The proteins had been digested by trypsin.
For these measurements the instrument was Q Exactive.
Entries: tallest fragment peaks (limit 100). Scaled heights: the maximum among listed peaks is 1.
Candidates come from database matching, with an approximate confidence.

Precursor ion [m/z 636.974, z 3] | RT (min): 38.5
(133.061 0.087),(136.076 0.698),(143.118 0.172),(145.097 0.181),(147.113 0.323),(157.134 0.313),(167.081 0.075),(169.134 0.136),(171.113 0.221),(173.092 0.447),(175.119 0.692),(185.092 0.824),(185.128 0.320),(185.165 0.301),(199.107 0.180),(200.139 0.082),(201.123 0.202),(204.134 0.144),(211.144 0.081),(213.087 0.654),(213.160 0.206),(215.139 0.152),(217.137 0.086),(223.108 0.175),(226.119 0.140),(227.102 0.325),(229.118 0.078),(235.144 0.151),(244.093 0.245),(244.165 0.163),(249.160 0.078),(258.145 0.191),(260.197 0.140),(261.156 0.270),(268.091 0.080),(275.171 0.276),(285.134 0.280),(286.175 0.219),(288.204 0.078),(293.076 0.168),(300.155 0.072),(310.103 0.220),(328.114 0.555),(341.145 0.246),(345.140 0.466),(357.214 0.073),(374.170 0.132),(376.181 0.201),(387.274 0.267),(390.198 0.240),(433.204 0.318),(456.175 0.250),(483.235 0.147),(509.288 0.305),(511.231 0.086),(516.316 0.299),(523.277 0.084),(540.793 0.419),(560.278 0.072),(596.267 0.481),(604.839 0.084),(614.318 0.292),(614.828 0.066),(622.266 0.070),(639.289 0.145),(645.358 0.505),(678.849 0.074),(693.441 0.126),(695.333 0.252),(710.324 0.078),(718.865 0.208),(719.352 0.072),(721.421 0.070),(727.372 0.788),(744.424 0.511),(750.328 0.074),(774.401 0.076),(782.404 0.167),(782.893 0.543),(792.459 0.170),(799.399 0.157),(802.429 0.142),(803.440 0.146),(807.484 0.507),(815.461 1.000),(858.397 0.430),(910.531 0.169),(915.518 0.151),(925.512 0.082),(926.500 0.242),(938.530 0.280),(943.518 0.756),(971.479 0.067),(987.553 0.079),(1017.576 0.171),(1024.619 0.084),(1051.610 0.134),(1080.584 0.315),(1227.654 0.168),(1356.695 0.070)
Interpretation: DPDQPEFHQAVEEVLR
Certainty: 99%
Calculated mass: 1907.9014 Da
Bond coverage: 14 of 15
Precursor neutral mass: 1907.900 Da
Order taken from the database: D1-P2
Fragment annotation: 815.461: y7+, 185.092: a2+, 727.372: y12++, 943.518: y8+, 175.119: y1+, 213.087: b2+, 328.114: b3+, 782.893: y13-NH3++, 744.424: y6+, 645.358: y5+, 540.793: y9++, 227.102: internal PE, 1080.584: y9+, 185.165: internal VL-CO, 516.316: y4+, 614.318: y10++, 285.134: internal FH, 387.274: y3+, 456.175: b4+, 341.145: internal PDQ, 244.093: internal DQ, 926.500: y8-NH3+, 171.113: internal AV, 310.103: b3-H2O+, 718.865: y12-NH3++, 213.160: internal VL, 201.123: internal VE-CO, 199.107: internal PE-CO, 143.118: internal AV-CO, 1227.654: y10+, 782.404: y13-H2O++, 639.289: internal PEFHQ, 226.119: internal QP, 374.170: internal PEF, 511.231: internal PEFH, 925.512: y8-H2O+, 229.118: internal VE, 710.324: internal PEFHQA, 288.204: y2+, 678.849: y11++, 300.155: internal AVE, 1356.695: y11+
Apparently also in the isolation window: SGLPQAALNYIK [z=2] - 147.113: y1+, 258.145: b3+, 260.197: y2+, 721.421: y6+, 792.459: y7+, 1017.576: y9+